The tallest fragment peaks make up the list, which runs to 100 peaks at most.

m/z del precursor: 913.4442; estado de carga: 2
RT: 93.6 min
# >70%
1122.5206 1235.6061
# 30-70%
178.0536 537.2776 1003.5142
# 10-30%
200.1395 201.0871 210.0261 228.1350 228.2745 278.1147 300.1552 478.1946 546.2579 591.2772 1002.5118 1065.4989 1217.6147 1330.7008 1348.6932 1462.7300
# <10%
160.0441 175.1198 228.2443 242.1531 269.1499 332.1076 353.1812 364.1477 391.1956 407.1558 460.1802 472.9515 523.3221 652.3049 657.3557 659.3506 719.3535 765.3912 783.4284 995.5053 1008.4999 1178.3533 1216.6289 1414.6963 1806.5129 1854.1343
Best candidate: AEYNILGGNELDGFTGR, probability 99%
Elemental formula: C79H120N22O28 | Precursor error: +5.3 ppm | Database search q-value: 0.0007 | Precursor neutral mass: 1824.874 Da
Peak labels:
y11: 1122.5206
y12: 1235.6061
y5: 537.2776
int YN: 278.1147
y10: 1065.4989
b2: 201.0871
y13: 1348.6932
b4: 478.1946
b5: 591.2772
y14: 1462.7300
int NI-CO: 200.1395
int NI: 228.1350
b3: 364.1477
y7: 765.3912
y6: 652.3049
y1: 175.1198
int YNI: 391.1956
int EYN: 407.1558
b4-H2O: 460.1802

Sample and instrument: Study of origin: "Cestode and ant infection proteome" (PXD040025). Species sampled: Temnothorax nylanderi. The sample was digested using trypsin. The mass spectrometer used was Q Exactive HF, with HCD as the fragmentation method.